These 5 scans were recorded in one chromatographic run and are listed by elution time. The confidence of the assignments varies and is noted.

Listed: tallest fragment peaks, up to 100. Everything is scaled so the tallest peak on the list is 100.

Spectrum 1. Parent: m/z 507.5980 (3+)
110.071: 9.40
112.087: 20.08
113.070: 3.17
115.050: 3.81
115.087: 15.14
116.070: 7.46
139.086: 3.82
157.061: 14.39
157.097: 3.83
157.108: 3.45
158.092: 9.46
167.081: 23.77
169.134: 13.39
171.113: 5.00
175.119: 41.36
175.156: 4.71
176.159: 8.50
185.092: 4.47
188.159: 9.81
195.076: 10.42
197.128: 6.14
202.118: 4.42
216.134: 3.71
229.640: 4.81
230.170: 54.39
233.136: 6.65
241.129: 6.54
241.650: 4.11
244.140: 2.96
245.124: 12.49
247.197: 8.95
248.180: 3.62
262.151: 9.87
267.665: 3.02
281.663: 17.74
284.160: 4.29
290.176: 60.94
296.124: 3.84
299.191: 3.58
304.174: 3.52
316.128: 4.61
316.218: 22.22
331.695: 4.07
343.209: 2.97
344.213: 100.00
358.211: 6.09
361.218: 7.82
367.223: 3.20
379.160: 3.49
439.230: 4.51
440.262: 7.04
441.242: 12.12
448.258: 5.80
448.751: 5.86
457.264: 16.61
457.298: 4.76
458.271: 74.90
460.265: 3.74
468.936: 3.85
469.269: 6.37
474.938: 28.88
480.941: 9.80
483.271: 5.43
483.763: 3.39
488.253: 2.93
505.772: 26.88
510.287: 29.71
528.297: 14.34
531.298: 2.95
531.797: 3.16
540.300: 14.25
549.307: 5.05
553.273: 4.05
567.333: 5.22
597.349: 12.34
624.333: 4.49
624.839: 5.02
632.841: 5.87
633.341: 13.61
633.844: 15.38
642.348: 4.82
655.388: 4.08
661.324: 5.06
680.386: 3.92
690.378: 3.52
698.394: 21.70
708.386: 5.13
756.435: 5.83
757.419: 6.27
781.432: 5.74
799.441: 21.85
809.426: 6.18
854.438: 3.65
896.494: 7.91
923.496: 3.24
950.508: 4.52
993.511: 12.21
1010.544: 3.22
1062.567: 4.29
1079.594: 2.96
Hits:
1. [+229.1629]-NPS[+79.9663]PTTRPVSR	98%
Peak identities:
344.213 b1
458.271 y4
230.170 cleaved tag
175.119 y1
510.287 b3-H3PO4
474.938 precursor-H3PO4³⁺
316.218 a1
799.441 y7-NH3
698.394 y6-NH3
112.087 imm R-NH3
457.264 y8²⁺
540.300 y10-H3PO4²⁺
169.134 int PV-CO
245.124 y2-NH3
597.349 y5-NH3
441.242 y4-NH3
262.151 y2
158.092 y1-NH3
896.494 y8-NH3
361.218 y3
440.262 y4-H2O
197.128 int PV
358.211 y6²⁺
448.751 y8-NH3²⁺
448.258 y8-H2O²⁺
483.271 b7-H3PO4²⁺
708.386 b5-H3PO4
229.640 y4²⁺
284.160 int PVS
157.108 y1-H2O
531.797 b8-H3PO4²⁺
343.209 y3-H2O
1079.594 y10-H3PO4
244.140 y2-H2O

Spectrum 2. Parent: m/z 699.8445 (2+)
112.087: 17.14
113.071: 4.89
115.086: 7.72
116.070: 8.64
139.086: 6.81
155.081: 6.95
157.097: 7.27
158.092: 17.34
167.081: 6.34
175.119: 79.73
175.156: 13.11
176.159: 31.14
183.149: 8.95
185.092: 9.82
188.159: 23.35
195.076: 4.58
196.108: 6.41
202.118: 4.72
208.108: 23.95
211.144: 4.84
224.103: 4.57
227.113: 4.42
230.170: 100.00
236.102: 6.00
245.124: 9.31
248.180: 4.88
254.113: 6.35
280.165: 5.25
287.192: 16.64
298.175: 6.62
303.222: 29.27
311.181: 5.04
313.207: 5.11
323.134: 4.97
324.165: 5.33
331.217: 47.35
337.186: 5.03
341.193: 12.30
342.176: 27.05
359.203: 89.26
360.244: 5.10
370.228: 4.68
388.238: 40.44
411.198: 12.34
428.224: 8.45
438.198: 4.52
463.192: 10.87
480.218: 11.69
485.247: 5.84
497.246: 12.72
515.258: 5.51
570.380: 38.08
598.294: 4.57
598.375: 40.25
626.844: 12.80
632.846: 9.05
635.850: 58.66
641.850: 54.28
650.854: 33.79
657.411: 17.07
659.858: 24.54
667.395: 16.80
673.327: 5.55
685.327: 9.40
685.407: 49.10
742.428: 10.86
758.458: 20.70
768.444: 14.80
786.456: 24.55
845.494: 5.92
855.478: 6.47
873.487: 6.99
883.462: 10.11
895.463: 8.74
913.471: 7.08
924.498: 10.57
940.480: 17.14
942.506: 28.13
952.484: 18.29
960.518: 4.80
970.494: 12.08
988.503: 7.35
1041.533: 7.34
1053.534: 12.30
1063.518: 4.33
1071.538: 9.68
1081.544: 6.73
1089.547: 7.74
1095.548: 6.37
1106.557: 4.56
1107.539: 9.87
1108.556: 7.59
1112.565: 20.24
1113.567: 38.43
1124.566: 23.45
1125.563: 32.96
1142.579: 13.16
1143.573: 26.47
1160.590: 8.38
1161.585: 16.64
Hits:
1. [+229.1629]-TGPLSTSS[+79.9663]PSR	98%
Peak identities:
230.170 cleaved tag
359.203 y3
175.119 y1
685.407 b5
331.217 b1
388.238 b2
598.375 b4
570.380 a4
650.854 precursor-H3PO4²⁺
303.222 a1
942.506 b8-H3PO4
342.176 y3-NH3
786.456 b6
758.458 a6
158.092 y1-NH3
112.087 imm R-NH3
657.411 a5
667.395 b5-H2O
768.444 b6-H2O
341.193 y3-H2O
970.494 y10-H3PO4
245.124 y2-NH3
428.224 y4-H3PO4
913.471 y9-H3PO4
873.487 b7
298.175 int PLS
855.478 b7-H2O
845.494 a7
515.258 y5-H3PO4
280.165 int PLS-H2O
360.244 a2
370.228 b2-H2O

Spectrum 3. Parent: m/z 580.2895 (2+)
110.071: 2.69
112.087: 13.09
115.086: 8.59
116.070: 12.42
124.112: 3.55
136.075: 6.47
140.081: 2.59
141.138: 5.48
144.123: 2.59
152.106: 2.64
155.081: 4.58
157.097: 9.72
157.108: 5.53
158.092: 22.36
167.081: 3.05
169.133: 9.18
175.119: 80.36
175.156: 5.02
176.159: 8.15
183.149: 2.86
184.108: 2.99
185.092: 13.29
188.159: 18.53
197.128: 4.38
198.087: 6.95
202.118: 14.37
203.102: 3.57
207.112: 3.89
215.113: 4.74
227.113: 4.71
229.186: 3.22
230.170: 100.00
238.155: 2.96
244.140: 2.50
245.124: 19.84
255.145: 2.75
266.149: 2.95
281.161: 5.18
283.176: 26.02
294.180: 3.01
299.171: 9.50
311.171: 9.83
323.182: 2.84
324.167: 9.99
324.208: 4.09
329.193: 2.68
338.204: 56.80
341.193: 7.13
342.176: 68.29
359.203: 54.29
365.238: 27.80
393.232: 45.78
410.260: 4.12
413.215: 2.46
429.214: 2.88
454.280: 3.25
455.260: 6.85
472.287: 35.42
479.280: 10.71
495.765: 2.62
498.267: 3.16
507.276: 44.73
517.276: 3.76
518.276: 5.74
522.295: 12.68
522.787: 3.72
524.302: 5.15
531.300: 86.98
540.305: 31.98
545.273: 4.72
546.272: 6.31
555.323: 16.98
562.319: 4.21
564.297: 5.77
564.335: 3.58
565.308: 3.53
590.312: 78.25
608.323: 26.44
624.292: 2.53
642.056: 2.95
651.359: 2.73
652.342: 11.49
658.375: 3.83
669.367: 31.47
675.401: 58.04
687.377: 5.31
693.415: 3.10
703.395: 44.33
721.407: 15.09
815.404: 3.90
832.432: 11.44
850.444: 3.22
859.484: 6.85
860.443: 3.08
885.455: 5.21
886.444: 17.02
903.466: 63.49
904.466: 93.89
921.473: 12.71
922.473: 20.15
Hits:
1. [+229.1629]-YNT[+79.9663]LPSR	98%
Peak identities:
230.170 cleaved tag
531.300 precursor-H3PO4²⁺
175.119 y1
590.312 b3-H3PO4
342.176 y3-NH3
359.203 y3
393.232 b1
507.276 b2
703.395 b4-H3PO4
472.287 y4
669.367 y6-H3PO4
365.238 a1
158.092 y1-NH3
245.124 y2-NH3
555.323 y5-H3PO4
185.092 int PS
112.087 imm R-NH3
479.280 a2
157.097 int PS-CO
341.193 y3-H2O
455.260 y4-NH3
136.075 imm Y
157.108 y1-H2O
454.280 y4-H2O
167.081 int PS-H2O
244.140 y2-H2O

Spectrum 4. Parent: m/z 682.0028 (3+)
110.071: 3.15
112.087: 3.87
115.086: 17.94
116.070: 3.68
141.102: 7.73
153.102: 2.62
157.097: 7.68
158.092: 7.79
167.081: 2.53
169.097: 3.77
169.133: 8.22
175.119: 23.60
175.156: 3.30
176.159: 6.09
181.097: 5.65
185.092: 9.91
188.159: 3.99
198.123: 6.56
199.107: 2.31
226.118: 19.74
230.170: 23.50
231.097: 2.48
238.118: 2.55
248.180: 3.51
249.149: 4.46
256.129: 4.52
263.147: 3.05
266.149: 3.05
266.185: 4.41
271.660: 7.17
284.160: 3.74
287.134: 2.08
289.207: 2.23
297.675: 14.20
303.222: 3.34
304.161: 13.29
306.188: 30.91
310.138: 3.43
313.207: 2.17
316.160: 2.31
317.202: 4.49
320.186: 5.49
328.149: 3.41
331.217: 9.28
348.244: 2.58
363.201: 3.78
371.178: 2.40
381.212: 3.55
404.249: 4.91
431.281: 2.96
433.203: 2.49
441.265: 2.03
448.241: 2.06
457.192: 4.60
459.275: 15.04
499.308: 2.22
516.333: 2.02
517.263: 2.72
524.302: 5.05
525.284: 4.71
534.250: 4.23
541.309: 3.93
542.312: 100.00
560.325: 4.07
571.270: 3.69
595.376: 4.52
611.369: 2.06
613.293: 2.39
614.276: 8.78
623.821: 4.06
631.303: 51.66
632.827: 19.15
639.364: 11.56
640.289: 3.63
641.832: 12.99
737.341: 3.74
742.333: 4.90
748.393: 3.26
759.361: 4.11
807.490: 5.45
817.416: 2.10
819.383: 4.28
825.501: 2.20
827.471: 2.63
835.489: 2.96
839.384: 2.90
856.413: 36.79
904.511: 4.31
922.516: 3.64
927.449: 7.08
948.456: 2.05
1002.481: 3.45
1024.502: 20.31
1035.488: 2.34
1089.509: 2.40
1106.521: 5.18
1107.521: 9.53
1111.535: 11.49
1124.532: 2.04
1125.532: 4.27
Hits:
1. [+229.1629]-TQT[+79.9663]PPVSPAPQPTEER	99%
Peak identities:
542.312 b3-H3PO4
631.303 y5
856.413 y7
175.119 y1
230.170 cleaved tag
1024.502 y9
226.118 int PQ
459.275 b2
304.161 y2
639.364 b4-H3PO4
1111.535 y10
185.092 int SP
331.217 b1
614.276 y5-NH3
158.092 y1-NH3
141.102 int PA-CO
157.097 int SP-CO
927.449 y8
198.123 int PQ-CO
181.097 int PT-H2O
742.333 y6-NH3
457.192 int PTEE
256.129 int SPA
534.250 y4
759.361 y6
112.087 imm R-NH3
169.097 int PA
284.160 int PVS
737.341 b4
922.516 b7-H3PO4
640.289 b3
381.212 int PPVS
1002.481 b7-H2O
310.138 int PTE-H2O
328.149 int PTE
303.222 a1
266.149 int PAP
431.281 a2
835.489 b6-H3PO4
839.384 y7-NH3
238.118 int SPA-H2O
167.081 int SP-H2O
433.203 y3
231.097 int TE
371.178 y6-H2O²⁺
613.293 y5-H2O
199.107 int PT
287.134 y2-NH3
441.265 b2-H2O

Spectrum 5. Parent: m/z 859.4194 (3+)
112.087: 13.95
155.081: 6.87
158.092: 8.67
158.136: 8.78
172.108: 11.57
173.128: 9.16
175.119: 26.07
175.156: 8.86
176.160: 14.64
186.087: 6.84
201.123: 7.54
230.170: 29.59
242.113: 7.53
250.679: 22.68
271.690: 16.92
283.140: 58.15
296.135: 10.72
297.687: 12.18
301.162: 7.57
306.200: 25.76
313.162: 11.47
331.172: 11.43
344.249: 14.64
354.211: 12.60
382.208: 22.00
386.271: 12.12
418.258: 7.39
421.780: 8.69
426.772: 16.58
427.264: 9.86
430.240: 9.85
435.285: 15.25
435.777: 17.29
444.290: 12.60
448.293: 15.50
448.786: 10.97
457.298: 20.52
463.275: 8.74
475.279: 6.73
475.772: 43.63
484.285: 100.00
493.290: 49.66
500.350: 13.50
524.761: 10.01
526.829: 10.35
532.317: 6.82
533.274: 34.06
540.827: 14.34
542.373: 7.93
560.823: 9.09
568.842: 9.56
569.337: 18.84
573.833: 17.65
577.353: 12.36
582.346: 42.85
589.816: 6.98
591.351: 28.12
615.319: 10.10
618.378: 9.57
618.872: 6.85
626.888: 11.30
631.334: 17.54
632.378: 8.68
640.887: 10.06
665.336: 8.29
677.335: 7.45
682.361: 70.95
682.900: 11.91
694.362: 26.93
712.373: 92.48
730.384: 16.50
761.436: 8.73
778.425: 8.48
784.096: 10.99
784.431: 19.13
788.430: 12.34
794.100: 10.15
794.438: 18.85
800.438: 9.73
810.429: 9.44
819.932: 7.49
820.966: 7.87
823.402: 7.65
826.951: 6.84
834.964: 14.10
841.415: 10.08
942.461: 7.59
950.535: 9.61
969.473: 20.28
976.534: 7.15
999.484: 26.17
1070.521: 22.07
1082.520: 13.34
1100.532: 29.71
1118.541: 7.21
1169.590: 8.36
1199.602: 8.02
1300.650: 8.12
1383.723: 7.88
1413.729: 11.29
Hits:
1. [+229.1629]-RRS[+79.9663]IQDLTVTGTEPGQVSS[+79.9663]R	65%
2. [+229.1629]-RRS[+79.9663]IQDLTVTGTEPGQVS[+79.9663]SR	35%
Too few site-determining ions to place the modification firmly.
Peak identities (first sequence):
484.285 b6-H3PO4²⁺
712.373 y7-H3PO4
283.140 int PGQ
533.274 b6²⁺
1100.532 y11-H3PO4
230.170 cleaved tag
591.351 b8-H3PO4²⁺
999.484 y10-H3PO4
175.119 y1
306.200 b3-H3PO4²⁺
382.208 int PGQV
631.334 b8-H2O²⁺
271.690 b2²⁺
426.772 b5-H3PO4²⁺
540.827 b7-H3PO4²⁺
834.964 b13-H3PO4²⁺
112.087 imm R-NH3
386.271 b1
331.172 y3-H3PO4
1413.729 y14-H3PO4
615.319 y6-H3PO4
841.415 y8-H3PO4
640.887 b9-H3PO4²⁺
524.761 b6-NH3²⁺
430.240 y4-H3PO4
810.429 b12-H2O²⁺
158.092 y1-NH3
1300.650 y13-H3PO4
1199.602 y12-H3PO4
542.373 b2
942.461 y9-H3PO4
589.816 b7²⁺

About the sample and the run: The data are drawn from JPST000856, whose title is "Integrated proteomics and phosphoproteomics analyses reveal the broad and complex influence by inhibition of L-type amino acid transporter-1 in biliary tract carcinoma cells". The analysed material came from Homo sapiens. Conditions of this sample: strain: KKU-100; material: biliary tract cancer cells; extract: IMAC phosphopeptide enrichment. The proteins had been digested by trypsin. Instrument used: Q Exactive.